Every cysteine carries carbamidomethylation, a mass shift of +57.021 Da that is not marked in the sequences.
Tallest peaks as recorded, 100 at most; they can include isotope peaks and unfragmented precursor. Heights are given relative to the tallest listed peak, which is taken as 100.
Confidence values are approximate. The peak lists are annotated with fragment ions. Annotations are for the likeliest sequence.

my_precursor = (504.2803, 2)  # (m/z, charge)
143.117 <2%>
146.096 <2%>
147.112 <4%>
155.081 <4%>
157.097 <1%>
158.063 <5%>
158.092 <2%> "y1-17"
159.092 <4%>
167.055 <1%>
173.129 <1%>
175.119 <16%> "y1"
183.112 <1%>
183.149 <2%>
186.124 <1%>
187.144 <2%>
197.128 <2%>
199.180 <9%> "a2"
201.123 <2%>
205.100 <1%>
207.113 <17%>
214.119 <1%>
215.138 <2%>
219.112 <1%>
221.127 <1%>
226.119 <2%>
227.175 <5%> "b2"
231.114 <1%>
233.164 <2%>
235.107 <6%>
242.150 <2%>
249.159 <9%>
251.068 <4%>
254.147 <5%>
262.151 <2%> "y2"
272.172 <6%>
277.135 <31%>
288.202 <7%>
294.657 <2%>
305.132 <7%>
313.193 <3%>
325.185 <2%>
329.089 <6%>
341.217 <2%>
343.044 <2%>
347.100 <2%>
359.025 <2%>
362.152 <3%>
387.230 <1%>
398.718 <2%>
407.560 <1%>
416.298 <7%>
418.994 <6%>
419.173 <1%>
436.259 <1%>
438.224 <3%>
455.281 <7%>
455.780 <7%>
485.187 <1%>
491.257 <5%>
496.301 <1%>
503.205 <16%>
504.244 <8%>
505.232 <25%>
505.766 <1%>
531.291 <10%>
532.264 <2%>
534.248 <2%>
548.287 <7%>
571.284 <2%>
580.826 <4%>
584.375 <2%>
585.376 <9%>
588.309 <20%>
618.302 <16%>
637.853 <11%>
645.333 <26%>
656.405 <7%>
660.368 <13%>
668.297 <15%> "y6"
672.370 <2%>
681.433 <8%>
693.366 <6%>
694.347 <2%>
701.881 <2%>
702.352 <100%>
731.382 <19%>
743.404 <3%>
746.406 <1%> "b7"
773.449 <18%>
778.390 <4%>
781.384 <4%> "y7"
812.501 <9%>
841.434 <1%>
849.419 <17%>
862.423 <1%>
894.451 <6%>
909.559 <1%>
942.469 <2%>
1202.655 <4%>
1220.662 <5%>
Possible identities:
  ILLGGYQ[+0.9840]SR (tentative, 60%)
Measured neutral mass: 1006.546 Da

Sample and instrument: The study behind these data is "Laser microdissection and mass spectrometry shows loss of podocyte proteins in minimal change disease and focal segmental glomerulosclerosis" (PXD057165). The analysed material came from Homo sapiens. Conditions of this sample: material: kidney glomeruli (laser-microdissected, FFPE biopsy); clinical group: membranous nephropathy. Proteins were subjected to digestion with trypsin. Which instrument? Q Exactive.